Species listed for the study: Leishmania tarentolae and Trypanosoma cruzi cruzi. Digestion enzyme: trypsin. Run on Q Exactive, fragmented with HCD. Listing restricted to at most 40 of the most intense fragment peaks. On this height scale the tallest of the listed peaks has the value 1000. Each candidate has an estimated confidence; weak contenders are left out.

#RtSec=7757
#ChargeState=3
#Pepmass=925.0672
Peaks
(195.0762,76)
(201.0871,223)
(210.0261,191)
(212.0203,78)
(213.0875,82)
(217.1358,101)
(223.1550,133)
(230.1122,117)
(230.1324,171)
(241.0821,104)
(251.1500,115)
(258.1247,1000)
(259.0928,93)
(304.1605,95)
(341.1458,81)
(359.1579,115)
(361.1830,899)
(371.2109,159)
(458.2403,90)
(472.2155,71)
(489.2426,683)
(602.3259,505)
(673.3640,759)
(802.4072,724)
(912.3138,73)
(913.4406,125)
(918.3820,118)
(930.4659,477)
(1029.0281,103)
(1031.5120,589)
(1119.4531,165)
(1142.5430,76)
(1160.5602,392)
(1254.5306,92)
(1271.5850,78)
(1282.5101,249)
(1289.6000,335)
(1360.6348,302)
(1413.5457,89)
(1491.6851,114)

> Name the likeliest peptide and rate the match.
1. AWISDC[Carbamidomethyl]GQSGGYMAEETQEALQGER (prob. 99%)

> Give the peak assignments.
201.0871 internal AE, 230.1122 internal TQ, 230.1324 a2, 241.0821 internal EE-H2O, 258.1247 b2, 259.0928 internal EE, 304.1605 y2, 341.1458 internal ETQ-H2O, 359.1579 internal ETQ, 361.1830 y3, 371.2109 b3, 458.2403 b4, 472.2155 y4-NH3, 489.2426 y4, 602.3259 y5, 673.3640 y6, 802.4072 y7, 913.4406 y8-NH3, 918.3820 b8, 930.4659 y8, 1031.5120 y9, 1119.4531 b11, 1142.5430 y10-H2O, 1160.5602 y10, 1254.5306 a12, 1271.5850 y11-H2O, 1282.5101 b12, 1289.6000 y11, 1360.6348 y12, 1413.5457 b13, 1491.6851 y13